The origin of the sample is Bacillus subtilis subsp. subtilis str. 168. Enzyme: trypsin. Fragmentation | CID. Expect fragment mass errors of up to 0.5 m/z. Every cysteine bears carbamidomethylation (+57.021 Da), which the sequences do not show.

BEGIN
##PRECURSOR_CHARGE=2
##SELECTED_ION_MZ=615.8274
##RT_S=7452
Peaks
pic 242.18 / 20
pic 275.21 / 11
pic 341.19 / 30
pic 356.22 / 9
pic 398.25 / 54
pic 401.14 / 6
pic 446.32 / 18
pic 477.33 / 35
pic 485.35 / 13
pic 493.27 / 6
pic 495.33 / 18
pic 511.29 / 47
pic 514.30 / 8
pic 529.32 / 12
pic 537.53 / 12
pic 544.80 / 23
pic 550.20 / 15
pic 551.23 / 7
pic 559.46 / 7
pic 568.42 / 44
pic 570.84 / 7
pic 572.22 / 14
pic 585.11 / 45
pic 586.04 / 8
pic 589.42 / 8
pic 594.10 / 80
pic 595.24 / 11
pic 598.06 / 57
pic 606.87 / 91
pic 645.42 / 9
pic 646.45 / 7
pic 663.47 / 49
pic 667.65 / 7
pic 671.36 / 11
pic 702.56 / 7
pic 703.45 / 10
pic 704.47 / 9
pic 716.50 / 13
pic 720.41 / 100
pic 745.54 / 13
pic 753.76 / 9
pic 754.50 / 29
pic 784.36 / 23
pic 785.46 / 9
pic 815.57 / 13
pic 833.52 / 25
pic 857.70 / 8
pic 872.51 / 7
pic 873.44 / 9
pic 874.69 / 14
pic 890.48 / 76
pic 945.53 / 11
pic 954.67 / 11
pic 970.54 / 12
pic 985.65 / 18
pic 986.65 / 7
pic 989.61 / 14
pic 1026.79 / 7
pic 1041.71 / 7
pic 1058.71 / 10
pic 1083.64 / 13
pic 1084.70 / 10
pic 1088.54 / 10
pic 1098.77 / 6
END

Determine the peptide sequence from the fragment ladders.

The precursor appears at m/z 615.8274 with charge 2+; its neutral mass is 1229.640 Da.

y series, C-terminal end first, starting from the mass of water plus a proton (19.018):
y ion 477.33: +458.31 = an open gap
y ion 663.47: +186.14 = W
y ion 720.41: +56.94 = G
y ion 833.52: +113.11 = L/I
y ion 890.48: +56.96 = G
y ion 989.61: +99.13 = V
y ion 1088.54: +98.93 = V
Going from the last y ion to the whole peptide (MH+): 142.11 = perhaps A + A

b series, N-terminal end first, starting from the mass of a proton (1.007):
b2 242.18: +241.17 = a gap that may be K/Q + L/I (this step gives no order)
b3 341.19: +99.01 = V
b4 398.25: +57.06 = G
b5 511.29: +113.04 = L/I
b6 568.42: +57.13 = G
b7 754.50: +186.08 = W
b9 970.54: +216.04 = a gap that may be D + T, or E + S (this step gives no order)
The whole peptide (MH+ - H2O) lies 242.10 above the last b ion, matching a gap that may be E + L/I, or K/Q + N (this step gives no order)

Result: (142.11 Da)VVGLGW(216.04 Da)(242.10 Da), incomplete where a mass is shown. Any L could be I.

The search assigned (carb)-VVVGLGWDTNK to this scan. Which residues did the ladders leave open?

(carb)-V weighs 142.074, for the gap of 142.11.
DT weighs 216.075, for the gap of 216.04.
NK weighs 242.138, for the gap of 242.10.
Whole peptide: calculated 1229.640 Da, measured 1229.640.

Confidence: very likely
Explained peaks:
242.18 → b2
341.19 → b3
398.25 → b4
477.33 → y4
493.27 → b5-18
495.33 → y9^2
511.29 → b5
544.80 → y10^2
568.42 → b6
606.87 → precursor-18^2
663.47 → y5
720.41 → y6
754.50 → b7
833.52 → y7
872.51 → y8-18
873.44 → y8-17
890.48 → y8
970.54 → b9
989.61 → y9
1088.54 → y10